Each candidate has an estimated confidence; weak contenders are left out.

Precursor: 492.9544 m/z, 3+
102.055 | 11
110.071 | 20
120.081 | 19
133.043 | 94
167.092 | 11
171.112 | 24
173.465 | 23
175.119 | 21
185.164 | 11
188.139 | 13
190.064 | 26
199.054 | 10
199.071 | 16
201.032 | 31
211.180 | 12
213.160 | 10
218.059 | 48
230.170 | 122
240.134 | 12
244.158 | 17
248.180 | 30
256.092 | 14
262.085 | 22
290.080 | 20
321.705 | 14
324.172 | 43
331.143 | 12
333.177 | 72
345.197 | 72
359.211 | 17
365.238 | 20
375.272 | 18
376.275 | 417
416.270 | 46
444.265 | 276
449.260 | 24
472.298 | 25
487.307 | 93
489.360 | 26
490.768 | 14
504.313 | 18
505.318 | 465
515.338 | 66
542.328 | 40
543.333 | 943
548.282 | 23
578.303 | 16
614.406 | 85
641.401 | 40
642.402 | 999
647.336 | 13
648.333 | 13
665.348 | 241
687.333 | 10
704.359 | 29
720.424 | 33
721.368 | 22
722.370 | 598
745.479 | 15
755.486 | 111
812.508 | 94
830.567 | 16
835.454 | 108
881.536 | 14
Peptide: [+229.1629]-DVVVLGC[+57.0215]EK[+229.1629], 99%
Elemental formula: C59[13C]8H115N13[15N]2O19S
Error: -0.7 ppm
Cleavages seen: 8 of 8
Protein: Proteasome subunit alpha type (CTHT_0069850, G0SHF6)
Protein positions: 41-49
Residues the ladder does not order: none
Marked peaks: 376.28 y1; 505.32 y2; 665.35 y3; 333.18 y3^2; 722.37 y4; 835.45 y5; 345.20 b1; 444.27 b2; 543.33 b3; 642.40 b4; 755.49 b5; 812.51 b6; 487.31 y2-18; 244.16 y2-18^2; 647.34 y3-18; 324.17 y3-18^2; 704.36 y4-18; 416.27 a2; 515.34 a3; 614.41 a4; 171.11 int. LG; 185.16 int. VL-28; 190.06 int. GC[+57.0215]-28; 213.16 int. VL; 218.06 int. GC[+57.0215]; 262.09 int. C[+57.0215]E-28; 290.08 int. C[+57.0215]E; 331.14 int. LGC[+57.0215]; 102.06 imm(E); 133.04 imm(C(cam)); 230.17 whole tag

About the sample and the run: Organism: Thermochaetoides thermophila. Conditions of this sample: strain: CGMCC 3.17990; material: mycelium; medium: CCM medium; time: 3 days growth; temperature: 30, 50 and 55 °C mixed in one TMT set; fraction: 15. Proteolysis: trypsin. Fragmentation: HCD; instrument: Q Exactive Plus.